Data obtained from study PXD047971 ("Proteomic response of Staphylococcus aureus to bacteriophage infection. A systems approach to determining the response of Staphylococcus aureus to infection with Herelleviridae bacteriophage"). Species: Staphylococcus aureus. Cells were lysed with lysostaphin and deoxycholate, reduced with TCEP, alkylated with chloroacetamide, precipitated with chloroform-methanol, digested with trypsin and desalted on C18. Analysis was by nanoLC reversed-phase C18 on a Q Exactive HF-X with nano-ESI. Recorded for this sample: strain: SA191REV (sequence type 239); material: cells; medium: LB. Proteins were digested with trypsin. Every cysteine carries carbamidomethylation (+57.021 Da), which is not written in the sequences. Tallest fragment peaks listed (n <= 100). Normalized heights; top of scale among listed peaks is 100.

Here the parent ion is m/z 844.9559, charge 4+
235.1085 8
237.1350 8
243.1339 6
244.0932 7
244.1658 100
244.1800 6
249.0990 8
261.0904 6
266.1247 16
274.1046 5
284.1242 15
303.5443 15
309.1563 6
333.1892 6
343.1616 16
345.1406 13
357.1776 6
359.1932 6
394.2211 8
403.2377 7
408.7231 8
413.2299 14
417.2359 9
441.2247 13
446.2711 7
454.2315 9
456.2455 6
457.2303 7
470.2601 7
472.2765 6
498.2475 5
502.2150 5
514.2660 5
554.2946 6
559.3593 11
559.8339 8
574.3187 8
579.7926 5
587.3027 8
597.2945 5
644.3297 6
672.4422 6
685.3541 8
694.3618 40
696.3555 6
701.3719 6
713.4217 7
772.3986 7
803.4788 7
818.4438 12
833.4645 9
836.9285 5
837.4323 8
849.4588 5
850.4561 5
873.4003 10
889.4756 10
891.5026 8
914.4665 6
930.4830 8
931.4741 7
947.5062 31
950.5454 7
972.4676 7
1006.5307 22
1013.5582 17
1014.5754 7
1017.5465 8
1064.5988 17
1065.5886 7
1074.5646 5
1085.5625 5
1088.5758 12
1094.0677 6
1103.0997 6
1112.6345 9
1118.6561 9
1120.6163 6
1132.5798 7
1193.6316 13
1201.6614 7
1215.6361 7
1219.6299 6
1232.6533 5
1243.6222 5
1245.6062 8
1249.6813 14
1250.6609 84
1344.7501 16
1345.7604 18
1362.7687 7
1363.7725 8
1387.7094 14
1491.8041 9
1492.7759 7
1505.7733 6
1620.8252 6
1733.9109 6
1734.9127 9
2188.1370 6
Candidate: HQKPTQLNPEGGILETEAAIHVSNVQLLDPK
Probability: 99%
Calculated mass: 3375.7787 Da; Matched intensity: 42%; Backbone bonds with an ion: 16 of 30; Source protein: Large ribosomal subunit protein uL24 (rplX, P60734); Location: 44-74; Protein's organism: Staphylococcus aureus; Precursor neutral mass: 3375.794 Da
Ions assigned: b4-H2O++ (237.1350), int(EGG) (244.0932), y2 (244.1658), b2-NH3 (249.0990), b2 (266.1247), int(PEG) (284.1242), int(EGGI) (357.1776), y3 (359.1932), b3 (394.2211), b7-NH3++ (408.7231), b7++ (417.2359), int(LNPE) (454.2315), int(QLLD) (470.2601), y4 (472.2765), b9-NH3++ (514.2660), int(PTQLN) (554.2946), b5-H2O (574.3187), b10++ (587.3027), b12++ (644.3297), y6 (713.4217), b7 (833.4645), b8-NH3 (930.4830), b26+++ (931.4741), b8 (947.5062), y9 (1013.5582), y20-NH3++ (1065.5886), y21-NH3++ (1094.0677), y10 (1112.6345), y23++ (1215.6361), y11-NH3 (1232.6533), y11 (1249.6813), y12-H2O (1344.7501), y12-NH3 (1345.7604), y12 (1362.7687), y12 M+1 (1363.7725), b26-H2O++ (1387.7094), y16 (1734.9127)